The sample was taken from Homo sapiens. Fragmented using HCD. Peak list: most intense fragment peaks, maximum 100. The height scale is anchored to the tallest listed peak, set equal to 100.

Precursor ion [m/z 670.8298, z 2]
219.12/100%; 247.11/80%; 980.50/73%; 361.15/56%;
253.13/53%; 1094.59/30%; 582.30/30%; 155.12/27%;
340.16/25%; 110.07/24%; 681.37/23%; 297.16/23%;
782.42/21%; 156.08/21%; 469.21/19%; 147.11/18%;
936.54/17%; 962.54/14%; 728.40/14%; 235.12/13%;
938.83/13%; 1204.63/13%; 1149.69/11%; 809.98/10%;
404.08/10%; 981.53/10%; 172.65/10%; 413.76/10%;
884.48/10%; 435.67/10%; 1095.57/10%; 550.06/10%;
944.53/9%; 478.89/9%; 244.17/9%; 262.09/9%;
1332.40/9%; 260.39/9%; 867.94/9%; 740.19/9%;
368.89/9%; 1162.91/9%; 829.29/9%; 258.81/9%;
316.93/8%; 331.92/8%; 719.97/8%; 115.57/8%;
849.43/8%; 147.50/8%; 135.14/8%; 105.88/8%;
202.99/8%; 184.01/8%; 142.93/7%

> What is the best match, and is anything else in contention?
* M[+15.9949]VNPTTVLESPH (confidence 0.99)

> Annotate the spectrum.
156.08 is y1 +H | 253.13 is y2 +P | 340.16 is y3 +S | 469.21 is y4 +E | 582.30 is y5 +L | 681.37 is y6 +V | 980.50 is y9 +PTT | 247.11 is b2 +M[+15.9949]V | 361.15 is b3 +N | 235.12 is y2-H2O | 297.16 is b3-CH4SO | 219.12 is a2 | 110.07 is Imm-H

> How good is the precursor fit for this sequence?
A theoretical m/z of 670.8294 puts the error at +0.6 ppm.

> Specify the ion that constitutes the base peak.
m/z 219.12 is a2: the first 2 residues (MV), charge 1+, minus CO.

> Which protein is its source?
E3 ubiquitin-protein ligase HUWE1 (HUWE1, Q7Z6Z7), residues 1209 to 1220.

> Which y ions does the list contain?
y1, y2, y3, y4, y5, y6 and y9.